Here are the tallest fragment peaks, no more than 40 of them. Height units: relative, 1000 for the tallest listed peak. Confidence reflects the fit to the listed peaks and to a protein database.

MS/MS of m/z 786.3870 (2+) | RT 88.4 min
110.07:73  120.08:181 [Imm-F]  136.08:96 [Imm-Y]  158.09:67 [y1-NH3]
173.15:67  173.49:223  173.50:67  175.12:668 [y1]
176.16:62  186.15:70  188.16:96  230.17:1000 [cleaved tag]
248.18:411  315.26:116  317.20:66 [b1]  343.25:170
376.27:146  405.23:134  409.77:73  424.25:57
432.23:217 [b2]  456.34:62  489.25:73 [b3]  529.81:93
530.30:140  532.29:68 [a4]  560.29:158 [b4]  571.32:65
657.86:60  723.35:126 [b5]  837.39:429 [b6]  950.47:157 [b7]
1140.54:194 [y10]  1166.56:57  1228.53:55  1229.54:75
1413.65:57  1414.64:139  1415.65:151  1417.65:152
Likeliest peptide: [TMT6plex]-SDGAYNIFANDR
Certainty: 99%
Formula: C65[13C]4H103N18[15N]O23 | Precursor error: +1.0 ppm | Matched intensity: 55% | Backbone bonds with an ion: 8 of 11 | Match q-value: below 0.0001 | Neutral mass: 1570.759 Da | Order not shown by the fragments: F8-D11

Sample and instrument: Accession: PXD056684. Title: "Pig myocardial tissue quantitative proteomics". Sample source (organism): Sus scrofa domesticus. Sample conditions: strain: Large White; material: myocardial tissue. Digestion of the proteins employed trypsin. Which instrument and fragmentation? Orbitrap Fusion and HCD.